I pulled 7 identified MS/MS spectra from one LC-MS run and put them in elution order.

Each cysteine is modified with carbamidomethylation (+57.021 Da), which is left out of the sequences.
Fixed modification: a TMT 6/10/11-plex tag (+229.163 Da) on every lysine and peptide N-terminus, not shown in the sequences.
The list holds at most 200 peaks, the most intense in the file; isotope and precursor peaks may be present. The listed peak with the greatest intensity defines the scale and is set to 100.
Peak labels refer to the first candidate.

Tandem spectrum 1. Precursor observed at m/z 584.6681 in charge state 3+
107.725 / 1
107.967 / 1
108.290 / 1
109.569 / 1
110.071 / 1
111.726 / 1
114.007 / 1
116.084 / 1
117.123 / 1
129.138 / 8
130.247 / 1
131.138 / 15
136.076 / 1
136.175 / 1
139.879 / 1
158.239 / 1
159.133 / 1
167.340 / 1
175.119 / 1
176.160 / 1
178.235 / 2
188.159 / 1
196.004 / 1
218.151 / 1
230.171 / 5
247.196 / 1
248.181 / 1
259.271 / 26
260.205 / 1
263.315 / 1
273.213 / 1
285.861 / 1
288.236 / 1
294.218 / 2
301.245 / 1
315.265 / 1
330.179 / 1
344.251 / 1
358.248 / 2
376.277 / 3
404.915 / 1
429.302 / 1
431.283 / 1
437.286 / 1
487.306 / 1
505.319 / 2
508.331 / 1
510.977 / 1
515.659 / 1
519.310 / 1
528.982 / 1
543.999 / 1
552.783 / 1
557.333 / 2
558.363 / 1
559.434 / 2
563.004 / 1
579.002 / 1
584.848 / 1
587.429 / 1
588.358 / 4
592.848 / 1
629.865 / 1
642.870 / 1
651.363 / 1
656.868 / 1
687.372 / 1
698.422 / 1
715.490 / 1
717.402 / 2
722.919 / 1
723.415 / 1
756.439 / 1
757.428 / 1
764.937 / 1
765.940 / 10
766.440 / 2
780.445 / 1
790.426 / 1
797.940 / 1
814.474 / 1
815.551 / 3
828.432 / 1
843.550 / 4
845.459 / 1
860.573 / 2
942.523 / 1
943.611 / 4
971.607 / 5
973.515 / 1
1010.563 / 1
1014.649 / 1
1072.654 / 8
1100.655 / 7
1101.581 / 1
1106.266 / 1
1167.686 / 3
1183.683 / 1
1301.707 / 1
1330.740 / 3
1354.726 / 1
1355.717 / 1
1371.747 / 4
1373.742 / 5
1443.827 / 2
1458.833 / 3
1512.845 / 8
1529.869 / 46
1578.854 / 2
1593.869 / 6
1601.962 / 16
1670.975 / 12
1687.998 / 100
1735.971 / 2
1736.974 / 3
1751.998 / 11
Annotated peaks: 131.14 = reporter; 1752.00 = precursor; 129.14 = reporter; 1072.65 = a5; 1100.66 = b5; 230.17 = whole tag; 971.61 = b4; 843.55 = b3; 943.61 = a4; 588.36 = y3-CH4SO; 815.55 = a3; 376.28 = y1; 717.40 = y4-CH4SO; 505.32 = y2; 559.43 = a1; 358.25 = b2++; 294.22 = b1++; 845.46 = y5-CH4SO; 1183.68 = b6-CH4SO; 1101.58 = y7-CH4SO; 587.43 = b1; 973.52 = y6-CH4SO; 715.49 = b2; 487.31 = y2-H2O
Peptide call: KQQQEM[Oxidation]EK
How sure: 0.90
Alternatives: none
Calculated mass: 1750.9856 Da
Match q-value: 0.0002
Species: Bacillus subtilis

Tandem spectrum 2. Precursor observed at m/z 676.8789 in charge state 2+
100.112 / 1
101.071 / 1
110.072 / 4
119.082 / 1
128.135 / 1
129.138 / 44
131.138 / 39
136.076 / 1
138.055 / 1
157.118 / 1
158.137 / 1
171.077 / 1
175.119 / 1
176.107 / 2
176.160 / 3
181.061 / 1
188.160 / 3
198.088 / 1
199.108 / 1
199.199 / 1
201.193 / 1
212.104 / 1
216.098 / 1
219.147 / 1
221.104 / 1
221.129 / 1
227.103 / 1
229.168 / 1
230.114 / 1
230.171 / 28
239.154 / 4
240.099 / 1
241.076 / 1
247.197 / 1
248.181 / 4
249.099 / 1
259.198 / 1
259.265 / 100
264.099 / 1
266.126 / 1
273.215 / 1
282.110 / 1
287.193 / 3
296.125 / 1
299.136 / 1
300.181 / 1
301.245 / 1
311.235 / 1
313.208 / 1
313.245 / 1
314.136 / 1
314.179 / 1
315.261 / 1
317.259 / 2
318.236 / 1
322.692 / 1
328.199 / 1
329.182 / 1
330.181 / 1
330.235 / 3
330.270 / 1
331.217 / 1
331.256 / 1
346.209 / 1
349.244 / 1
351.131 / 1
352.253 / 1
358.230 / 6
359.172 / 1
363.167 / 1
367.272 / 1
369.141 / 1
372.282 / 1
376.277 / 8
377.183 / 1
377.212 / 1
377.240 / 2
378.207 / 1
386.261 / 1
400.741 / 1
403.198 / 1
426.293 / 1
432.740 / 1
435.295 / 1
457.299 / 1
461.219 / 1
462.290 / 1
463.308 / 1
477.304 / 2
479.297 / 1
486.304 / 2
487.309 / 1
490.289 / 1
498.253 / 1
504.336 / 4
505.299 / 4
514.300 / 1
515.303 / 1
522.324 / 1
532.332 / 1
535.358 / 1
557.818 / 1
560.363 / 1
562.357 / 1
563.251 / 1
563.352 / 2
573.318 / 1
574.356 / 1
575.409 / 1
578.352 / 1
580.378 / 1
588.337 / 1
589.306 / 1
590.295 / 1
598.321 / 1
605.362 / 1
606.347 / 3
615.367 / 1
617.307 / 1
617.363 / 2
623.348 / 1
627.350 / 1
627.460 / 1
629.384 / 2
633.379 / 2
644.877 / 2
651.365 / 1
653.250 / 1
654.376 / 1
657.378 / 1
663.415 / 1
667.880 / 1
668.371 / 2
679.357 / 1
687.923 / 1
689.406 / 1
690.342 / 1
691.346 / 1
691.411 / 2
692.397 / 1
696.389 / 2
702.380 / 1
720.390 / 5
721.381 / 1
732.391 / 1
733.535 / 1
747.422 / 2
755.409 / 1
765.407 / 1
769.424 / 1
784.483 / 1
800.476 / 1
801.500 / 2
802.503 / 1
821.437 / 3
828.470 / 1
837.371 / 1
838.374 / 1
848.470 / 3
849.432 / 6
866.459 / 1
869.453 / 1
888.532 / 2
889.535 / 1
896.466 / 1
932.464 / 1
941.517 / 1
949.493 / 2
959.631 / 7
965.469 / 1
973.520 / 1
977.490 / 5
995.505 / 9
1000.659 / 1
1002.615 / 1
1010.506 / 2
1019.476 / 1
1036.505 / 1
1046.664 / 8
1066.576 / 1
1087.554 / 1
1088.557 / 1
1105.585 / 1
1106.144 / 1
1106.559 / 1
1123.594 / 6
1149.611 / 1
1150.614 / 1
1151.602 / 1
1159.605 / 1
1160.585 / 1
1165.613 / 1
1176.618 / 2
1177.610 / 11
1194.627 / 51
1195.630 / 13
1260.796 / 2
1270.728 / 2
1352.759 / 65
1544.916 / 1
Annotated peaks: 1352.76 = precursor; 129.14 = reporter; 131.14 = reporter; 230.17 = whole tag; 376.28 = y1; 849.43 = b6; 358.23 = b2; 977.49 = b7; 720.39 = b5; 505.30 = b3; 504.34 = y2; 330.24 = a2; 287.19 = b1; 606.35 = b4; 821.44 = a6; 848.47 = y5; 477.30 = a3; 633.38 = y3; 747.42 = y4; 668.37 = precursor-NH3++; 949.49 = a7; 101.07 = imm Q; 578.35 = a4; 667.88 = precursor-H2O++; 1066.58 = y7; 615.37 = y3-H2O; 692.40 = a5; 259.20 = a1; 128.14 = reporter; 588.34 = b4-H2O; 702.38 = b5-H2O
Peptide call: GAFTNEQK
How sure: 0.90
Alternatives: none
Calculated mass: 1351.7502 Da
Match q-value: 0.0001
Species: Bacillus subtilis

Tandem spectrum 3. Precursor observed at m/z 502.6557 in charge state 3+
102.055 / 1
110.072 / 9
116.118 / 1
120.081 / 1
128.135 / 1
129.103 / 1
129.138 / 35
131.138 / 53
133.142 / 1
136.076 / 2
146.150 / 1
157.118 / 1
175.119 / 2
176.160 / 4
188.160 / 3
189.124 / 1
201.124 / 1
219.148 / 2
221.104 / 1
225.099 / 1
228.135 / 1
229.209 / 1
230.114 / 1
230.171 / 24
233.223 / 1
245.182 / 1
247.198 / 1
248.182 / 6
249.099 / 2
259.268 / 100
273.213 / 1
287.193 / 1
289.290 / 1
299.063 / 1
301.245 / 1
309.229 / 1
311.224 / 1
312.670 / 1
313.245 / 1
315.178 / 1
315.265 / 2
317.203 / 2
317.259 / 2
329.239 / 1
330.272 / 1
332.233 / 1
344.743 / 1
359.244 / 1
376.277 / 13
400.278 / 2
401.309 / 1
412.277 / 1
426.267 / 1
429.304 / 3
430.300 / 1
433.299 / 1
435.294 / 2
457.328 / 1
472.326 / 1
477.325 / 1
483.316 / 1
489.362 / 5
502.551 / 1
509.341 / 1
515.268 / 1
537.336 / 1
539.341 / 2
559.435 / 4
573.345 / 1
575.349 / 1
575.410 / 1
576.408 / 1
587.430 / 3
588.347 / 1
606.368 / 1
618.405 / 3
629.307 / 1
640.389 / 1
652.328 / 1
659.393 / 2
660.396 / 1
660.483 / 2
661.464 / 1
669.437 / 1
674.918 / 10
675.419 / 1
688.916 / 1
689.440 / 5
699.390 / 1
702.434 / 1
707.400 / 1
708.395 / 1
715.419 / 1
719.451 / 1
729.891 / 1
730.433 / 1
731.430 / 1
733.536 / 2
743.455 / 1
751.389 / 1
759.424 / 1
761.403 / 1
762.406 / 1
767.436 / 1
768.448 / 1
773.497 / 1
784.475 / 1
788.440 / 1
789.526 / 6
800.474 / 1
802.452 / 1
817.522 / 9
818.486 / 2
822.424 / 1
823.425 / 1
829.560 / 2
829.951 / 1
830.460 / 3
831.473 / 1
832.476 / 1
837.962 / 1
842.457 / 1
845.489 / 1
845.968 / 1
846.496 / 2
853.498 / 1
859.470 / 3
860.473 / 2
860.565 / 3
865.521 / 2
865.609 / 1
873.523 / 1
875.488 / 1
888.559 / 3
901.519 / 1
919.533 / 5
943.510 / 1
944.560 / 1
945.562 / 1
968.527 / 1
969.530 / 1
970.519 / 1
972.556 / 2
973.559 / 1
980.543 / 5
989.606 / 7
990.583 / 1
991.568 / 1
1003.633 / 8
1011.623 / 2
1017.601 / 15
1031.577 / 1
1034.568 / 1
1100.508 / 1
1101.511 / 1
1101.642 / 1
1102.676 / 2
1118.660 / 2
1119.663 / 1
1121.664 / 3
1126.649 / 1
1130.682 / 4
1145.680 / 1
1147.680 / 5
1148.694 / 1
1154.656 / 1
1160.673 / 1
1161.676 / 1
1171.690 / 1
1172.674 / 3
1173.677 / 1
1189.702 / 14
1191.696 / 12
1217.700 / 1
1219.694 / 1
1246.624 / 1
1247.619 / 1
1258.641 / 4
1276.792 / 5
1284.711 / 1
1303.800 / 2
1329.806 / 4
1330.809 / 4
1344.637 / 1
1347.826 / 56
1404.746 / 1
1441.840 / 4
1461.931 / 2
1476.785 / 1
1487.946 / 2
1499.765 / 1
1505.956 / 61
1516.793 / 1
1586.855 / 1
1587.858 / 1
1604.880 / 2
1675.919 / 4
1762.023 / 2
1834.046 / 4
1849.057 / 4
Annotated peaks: 1505.96 = precursor; 131.14 = reporter; 129.14 = reporter; 230.17 = whole tag; 1017.60 = b5; 376.28 = y1; 817.52 = b3; 989.61 = a5; 789.53 = a3; 919.53 = y6; 489.36 = y2; 689.44 = y4; 559.44 = a1; 1130.68 = b6; 888.56 = b4; 587.43 = b1; 860.57 = a4; 618.41 = y3; 660.48 = a2; 818.49 = y5; 128.14 = reporter; 344.74 = b2++; 245.18 = y2++; 102.06 = imm E; 800.47 = y5-H2O; 901.52 = y6-H2O
Peptide call: KTEAELK
How sure: 0.99
Alternatives: none
Calculated mass: 1504.9433 Da
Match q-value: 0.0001

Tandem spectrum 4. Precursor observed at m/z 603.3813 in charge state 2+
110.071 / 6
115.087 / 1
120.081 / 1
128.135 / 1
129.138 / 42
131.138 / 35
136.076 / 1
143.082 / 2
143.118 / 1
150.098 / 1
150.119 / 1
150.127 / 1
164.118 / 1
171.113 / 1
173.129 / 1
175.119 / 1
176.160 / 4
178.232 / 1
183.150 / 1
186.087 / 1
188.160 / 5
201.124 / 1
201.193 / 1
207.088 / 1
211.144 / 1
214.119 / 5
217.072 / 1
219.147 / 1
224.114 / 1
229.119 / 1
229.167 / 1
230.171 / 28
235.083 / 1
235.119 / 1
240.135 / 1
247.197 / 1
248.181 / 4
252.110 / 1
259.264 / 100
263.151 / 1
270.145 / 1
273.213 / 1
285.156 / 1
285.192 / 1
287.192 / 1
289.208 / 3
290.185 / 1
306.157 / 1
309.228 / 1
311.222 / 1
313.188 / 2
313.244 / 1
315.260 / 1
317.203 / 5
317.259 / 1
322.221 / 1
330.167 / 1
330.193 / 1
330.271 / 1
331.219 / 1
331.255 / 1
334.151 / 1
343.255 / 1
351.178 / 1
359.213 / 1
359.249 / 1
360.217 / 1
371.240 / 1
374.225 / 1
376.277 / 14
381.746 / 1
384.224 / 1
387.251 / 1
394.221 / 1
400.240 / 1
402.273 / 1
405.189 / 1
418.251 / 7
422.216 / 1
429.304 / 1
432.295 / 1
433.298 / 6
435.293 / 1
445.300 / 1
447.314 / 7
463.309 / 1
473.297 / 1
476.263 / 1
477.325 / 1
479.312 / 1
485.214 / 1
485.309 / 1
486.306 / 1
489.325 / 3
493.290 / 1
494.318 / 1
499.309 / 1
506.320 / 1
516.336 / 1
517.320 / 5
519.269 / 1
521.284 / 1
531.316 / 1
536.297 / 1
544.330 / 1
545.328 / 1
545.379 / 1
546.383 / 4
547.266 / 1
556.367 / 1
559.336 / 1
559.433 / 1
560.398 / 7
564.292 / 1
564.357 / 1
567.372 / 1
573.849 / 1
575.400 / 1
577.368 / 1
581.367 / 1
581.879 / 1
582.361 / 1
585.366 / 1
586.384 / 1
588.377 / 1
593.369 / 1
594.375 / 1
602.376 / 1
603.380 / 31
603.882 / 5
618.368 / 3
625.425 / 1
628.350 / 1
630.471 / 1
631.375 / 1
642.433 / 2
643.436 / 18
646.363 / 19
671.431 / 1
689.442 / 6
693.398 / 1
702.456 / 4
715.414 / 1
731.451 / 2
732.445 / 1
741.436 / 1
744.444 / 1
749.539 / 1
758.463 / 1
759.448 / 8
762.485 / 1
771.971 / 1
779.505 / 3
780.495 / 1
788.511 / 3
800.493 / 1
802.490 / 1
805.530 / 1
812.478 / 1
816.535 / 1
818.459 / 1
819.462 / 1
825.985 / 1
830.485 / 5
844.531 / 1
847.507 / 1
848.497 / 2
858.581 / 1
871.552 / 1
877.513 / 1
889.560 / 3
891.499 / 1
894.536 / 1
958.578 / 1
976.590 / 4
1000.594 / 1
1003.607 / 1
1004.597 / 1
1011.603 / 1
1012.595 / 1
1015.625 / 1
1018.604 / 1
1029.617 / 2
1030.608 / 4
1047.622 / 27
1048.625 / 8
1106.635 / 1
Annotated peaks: 129.14 = reporter; 131.14 = reporter; 603.38 = precursor++; 230.17 = whole tag; 646.36 = b4; 376.28 = y1; 759.45 = b5; 418.25 = b2; 447.31 = y2; 560.40 = y3; 689.44 = y4; 830.49 = b6; 317.20 = b1; 603.88 = precursor++ iso1; 517.32 = b3; 489.33 = a3; 889.56 = y6; 618.37 = a4; 289.21 = a1; 788.51 = y5; 731.45 = a5; 594.38 = precursor-H2O++; 400.24 = b2-H2O; 499.31 = b3-H2O; 128.14 = reporter; 802.49 = a6; 330.17 = int TVE; 671.43 = y4-H2O; 628.35 = b4-H2O; 429.30 = y2-H2O; 741.44 = b5-H2O; 359.25 = y1-NH3; 871.55 = y6-H2O; 812.48 = b6-H2O
Peptide call: STVELAK
How sure: 0.99
Alternatives: none
Calculated mass: 1204.7433 Da
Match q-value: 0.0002
Species: Bacillus subtilis

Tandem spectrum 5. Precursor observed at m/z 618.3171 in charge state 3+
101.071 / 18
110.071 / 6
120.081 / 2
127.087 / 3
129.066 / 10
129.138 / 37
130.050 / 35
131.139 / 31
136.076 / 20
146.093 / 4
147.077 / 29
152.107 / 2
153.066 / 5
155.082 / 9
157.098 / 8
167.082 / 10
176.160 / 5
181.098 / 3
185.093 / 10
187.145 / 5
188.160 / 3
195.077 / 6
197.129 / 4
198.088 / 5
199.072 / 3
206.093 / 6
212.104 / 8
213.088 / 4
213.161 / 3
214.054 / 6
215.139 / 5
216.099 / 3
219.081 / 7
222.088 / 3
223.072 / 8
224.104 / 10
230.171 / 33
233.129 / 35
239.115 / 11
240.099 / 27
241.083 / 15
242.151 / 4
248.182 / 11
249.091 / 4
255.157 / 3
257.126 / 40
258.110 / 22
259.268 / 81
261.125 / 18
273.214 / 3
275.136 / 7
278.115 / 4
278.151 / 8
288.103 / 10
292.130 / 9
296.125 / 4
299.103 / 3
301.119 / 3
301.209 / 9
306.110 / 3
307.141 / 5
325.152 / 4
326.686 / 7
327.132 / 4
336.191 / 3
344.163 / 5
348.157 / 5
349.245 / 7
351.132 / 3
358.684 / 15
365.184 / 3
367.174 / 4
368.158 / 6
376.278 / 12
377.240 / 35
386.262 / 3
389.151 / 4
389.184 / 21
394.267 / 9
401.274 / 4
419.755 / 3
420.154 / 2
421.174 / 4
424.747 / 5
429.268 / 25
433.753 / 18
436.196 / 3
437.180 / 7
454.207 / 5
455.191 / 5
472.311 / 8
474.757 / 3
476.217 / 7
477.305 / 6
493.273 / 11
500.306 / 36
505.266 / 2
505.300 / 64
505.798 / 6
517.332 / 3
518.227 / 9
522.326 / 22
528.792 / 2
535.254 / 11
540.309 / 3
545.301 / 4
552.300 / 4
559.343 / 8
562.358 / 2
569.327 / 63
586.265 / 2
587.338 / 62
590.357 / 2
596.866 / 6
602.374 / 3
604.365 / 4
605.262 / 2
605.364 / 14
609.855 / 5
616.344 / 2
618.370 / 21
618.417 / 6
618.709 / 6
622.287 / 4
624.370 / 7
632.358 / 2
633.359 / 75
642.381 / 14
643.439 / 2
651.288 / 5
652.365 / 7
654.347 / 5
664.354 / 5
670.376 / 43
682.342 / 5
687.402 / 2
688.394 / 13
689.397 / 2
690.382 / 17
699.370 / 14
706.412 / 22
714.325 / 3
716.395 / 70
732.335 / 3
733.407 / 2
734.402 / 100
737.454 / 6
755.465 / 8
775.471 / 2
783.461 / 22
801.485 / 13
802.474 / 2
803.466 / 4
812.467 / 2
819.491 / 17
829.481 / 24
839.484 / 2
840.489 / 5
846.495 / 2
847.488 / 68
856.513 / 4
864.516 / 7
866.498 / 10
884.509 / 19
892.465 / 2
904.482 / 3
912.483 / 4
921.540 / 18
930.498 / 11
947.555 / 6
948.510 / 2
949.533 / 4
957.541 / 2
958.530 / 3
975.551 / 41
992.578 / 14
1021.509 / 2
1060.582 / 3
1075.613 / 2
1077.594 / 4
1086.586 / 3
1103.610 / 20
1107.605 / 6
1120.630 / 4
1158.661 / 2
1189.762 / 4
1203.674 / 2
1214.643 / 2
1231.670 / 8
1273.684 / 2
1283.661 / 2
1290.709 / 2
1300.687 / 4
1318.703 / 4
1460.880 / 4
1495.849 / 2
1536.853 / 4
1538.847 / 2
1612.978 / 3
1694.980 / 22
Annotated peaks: 734.40 = b4; 633.36 = b3; 716.40 = b4-H2O; 847.49 = b5; 505.30 = b2; 975.55 = b6; 257.13 = y2-H2O; 129.14 = reporter; 377.24 = b1; 230.17 = whole tag; 131.14 = reporter; 147.08 = y1; 829.48 = b5-H2O; 706.41 = a4; 258.11 = y2-NH3; 389.18 = int PYQ; 1103.61 = b7; 136.08 = imm Y; 101.07 = imm Q; 819.49 = a5; 605.36 = a3; 535.25 = y4; 129.07 = y1-H2O; 518.23 = y4-NH3; 1231.67 = b8; 275.14 = y2; 349.25 = a1; 476.22 = int QSPY; 947.56 = a6; 477.31 = a2; 348.16 = int SPY; 1300.69 = b9-H2O; 622.29 = y5; 1318.70 = b9; 421.17 = y3-NH3; 958.53 = b6-NH3; 1086.59 = b7-NH3; 732.34 = y6-H2O; 120.08 = imm F; 957.54 = b6-H2O; 1075.61 = a7; 1290.71 = a9; 1214.64 = b8-NH3; 1203.67 = a8; 605.26 = y5-NH3
Peptide call: FQQTIQQQSPYQQ
How sure: 0.99
Alternatives: none
Calculated mass: 1851.9318 Da
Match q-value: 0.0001
Species: Bacillus subtilis

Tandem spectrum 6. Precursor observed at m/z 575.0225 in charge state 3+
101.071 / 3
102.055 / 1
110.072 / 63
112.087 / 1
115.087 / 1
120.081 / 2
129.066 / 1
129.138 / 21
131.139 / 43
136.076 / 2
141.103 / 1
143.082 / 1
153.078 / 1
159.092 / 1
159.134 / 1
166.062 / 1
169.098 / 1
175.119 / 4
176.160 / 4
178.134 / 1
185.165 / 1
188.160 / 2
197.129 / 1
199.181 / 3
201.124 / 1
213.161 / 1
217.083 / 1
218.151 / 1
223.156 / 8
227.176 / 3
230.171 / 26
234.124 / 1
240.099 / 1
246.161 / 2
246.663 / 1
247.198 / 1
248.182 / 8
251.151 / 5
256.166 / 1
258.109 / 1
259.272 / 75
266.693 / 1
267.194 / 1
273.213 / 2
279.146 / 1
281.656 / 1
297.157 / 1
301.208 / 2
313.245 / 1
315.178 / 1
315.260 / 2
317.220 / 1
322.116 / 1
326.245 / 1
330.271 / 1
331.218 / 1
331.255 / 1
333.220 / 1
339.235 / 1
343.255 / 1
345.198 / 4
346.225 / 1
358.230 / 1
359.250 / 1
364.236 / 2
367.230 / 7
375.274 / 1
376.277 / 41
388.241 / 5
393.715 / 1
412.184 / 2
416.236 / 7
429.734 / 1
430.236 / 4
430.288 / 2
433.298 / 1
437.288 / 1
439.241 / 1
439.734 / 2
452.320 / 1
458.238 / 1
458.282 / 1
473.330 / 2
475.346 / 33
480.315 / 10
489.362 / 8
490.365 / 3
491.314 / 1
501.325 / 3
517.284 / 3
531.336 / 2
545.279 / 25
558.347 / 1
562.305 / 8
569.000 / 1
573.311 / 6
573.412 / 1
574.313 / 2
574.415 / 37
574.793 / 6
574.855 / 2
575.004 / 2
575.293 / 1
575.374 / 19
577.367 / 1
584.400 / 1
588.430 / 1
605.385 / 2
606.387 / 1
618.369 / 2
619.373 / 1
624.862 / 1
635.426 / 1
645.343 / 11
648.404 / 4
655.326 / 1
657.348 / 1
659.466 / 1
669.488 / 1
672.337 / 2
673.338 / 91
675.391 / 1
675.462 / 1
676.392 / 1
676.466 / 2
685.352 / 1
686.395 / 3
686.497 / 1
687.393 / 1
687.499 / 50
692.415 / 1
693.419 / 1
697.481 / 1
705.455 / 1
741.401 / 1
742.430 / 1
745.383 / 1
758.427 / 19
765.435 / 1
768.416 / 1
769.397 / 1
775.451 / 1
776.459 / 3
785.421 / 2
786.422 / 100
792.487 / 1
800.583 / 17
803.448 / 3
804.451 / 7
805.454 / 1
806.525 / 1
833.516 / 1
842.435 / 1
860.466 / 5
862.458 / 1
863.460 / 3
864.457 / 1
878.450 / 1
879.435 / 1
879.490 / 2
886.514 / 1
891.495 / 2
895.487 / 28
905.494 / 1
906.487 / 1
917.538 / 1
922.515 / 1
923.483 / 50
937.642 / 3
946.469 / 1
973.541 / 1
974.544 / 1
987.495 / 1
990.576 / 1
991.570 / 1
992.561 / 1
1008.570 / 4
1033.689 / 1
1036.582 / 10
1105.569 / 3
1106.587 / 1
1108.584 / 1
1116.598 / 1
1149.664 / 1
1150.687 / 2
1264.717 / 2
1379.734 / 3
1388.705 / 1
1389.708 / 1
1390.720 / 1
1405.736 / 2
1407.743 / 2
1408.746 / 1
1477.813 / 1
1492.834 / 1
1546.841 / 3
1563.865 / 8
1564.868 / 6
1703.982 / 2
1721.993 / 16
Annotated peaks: 786.42 = b5; 673.34 = b4; 110.07 = imm H; 923.48 = b6; 687.50 = y4; 131.14 = reporter; 376.28 = y1; 475.35 = y2; 895.49 = a6; 230.17 = whole tag; 545.28 = b3; 129.14 = reporter; 758.43 = a5; 800.58 = y5; 645.34 = a4; 223.16 = int LH-CO; 416.24 = b2; 388.24 = a2; 251.15 = int LH; 345.20 = b1; 517.28 = a3; 937.64 = y6; 227.18 = int II; 101.07 = imm Q; 199.18 = int II-CO; 364.24 = int LHI; 769.40 = b5-NH3; 213.16 = int IV; 326.25 = int IIV; 102.06 = imm E; 185.17 = int IV-CO; 768.42 = b5-H2O; 240.10 = int EQ-H2O; 359.25 = y1-NH3; 258.11 = int EQ; 655.33 = b4-H2O; 669.49 = y4-H2O; 624.86 = b9++
Peptide call: DAEQLHIIVVK
How sure: 0.98
Alternatives: none
Calculated mass: 1722.0446 Da
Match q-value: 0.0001
Species: Bacillus subtilis

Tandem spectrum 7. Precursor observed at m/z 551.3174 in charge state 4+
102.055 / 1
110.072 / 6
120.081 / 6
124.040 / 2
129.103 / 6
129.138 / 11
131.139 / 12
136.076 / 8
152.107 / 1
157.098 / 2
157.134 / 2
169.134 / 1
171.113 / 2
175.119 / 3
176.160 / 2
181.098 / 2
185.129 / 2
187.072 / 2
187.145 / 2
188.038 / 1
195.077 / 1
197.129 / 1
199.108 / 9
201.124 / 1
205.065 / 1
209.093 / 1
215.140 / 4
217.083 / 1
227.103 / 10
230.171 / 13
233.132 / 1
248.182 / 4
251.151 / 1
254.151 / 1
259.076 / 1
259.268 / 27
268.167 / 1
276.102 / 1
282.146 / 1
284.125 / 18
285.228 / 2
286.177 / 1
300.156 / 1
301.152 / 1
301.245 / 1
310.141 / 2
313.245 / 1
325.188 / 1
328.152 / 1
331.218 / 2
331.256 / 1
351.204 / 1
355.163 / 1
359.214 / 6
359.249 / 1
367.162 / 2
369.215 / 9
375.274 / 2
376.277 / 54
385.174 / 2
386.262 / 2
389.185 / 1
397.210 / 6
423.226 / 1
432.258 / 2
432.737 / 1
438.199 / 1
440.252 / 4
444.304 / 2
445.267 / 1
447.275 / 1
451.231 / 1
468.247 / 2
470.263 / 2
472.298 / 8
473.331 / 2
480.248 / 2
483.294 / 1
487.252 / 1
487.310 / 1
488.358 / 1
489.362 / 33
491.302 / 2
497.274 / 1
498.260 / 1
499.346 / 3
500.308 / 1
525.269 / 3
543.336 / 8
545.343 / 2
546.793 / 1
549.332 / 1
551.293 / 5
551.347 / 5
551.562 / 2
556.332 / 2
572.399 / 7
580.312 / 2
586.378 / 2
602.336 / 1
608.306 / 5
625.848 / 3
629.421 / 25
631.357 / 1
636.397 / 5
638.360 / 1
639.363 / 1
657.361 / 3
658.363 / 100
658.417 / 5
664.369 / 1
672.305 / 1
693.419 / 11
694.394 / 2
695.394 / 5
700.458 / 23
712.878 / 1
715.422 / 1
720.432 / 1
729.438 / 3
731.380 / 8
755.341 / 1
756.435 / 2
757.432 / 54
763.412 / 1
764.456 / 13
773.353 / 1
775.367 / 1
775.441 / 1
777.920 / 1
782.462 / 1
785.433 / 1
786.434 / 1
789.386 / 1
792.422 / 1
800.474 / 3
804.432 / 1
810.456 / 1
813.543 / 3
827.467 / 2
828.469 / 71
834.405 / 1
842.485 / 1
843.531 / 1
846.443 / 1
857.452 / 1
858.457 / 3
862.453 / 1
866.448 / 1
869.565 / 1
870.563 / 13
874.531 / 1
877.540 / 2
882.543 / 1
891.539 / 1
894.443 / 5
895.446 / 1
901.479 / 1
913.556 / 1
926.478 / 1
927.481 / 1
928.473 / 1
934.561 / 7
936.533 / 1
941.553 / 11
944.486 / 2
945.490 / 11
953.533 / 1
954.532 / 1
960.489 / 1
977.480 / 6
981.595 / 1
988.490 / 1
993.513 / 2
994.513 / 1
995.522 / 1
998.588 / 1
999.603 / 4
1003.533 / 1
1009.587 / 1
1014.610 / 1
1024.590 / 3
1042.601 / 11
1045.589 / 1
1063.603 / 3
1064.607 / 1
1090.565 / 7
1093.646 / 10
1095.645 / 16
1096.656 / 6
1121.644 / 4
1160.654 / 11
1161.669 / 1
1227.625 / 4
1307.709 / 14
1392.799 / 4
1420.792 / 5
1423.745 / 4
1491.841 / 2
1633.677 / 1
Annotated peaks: 658.36 = b4; 828.47 = b6; 376.28 = y1; 757.43 = b5; 489.36 = y2; 629.42 = y4-CH4SO; 700.46 = y5-CH4SO; 284.13 = int PEG; 1307.71 = b11-H2O; 764.46 = y5; 870.56 = y7-CH4SO; 230.17 = whole tag; 131.14 = reporter; 1042.60 = b8; 129.14 = reporter; 941.55 = b7; 1160.65 = y9; 693.42 = y4; 227.10 = int PE; 199.11 = int TP; 543.34 = b3; 472.30 = b2; 572.40 = y3-CH4SO; 934.56 = y7; 1096.66 = y9-CH4SO; 359.21 = b1; 397.21 = int PEGL; 1420.79 = b12-H2O; 636.40 = y3; 1121.64 = b9-H2O; 999.60 = y8-CH4SO; 215.14 = int LT; 1024.59 = b8-H2O; 729.44 = a5; 800.47 = a6; 525.27 = int PEGLAG; 813.54 = y6-CH4SO; 1063.60 = y8; 157.13 = int LA-CO; 171.11 = int VA; 1491.84 = b13-H2O; 468.25 = int PEGLA; 185.13 = int LA; 187.15 = int LT-CO; 877.54 = y6; 385.17 = int TPEG; 187.07 = int AD; 444.30 = a2; 181.10 = int TP-H2O; 310.14 = int TPE-H2O; 331.22 = a1; 300.16 = int LAD; 205.07 = int GM[Oxidation]; 102.06 = imm E; 359.25 = y1-NH3; 286.18 = int ALT; 810.46 = b6-H2O; 328.15 = int TPE; 276.10 = int AGM[Oxidation]; 389.19 = int LAGM[Oxidation]; 209.09 = int PE-H2O; 197.13 = int LT-H2O; 631.36 = y10++; 268.17 = int ALT-H2O; 1014.61 = a8; 913.56 = a7; 1045.59 = y8-H2O; 1064.61 = y8 iso1
Peptide call: ELADVALTPEGLAGM[Oxidation]IK
How sure: 0.99
Alternatives: none
Calculated mass: 2201.2383 Da
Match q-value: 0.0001
Species: Bacillus subtilis

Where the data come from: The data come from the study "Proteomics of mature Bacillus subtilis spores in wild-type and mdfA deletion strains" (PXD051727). Sample origin: Bacillus subtilis PY79. Experimental condition: strain: PY79; material: mature spores; extract: high pH reversed-phase peptide fraction; fraction: 4. The digest was prepared with trypsin. Source instrument: Orbitrap Fusion.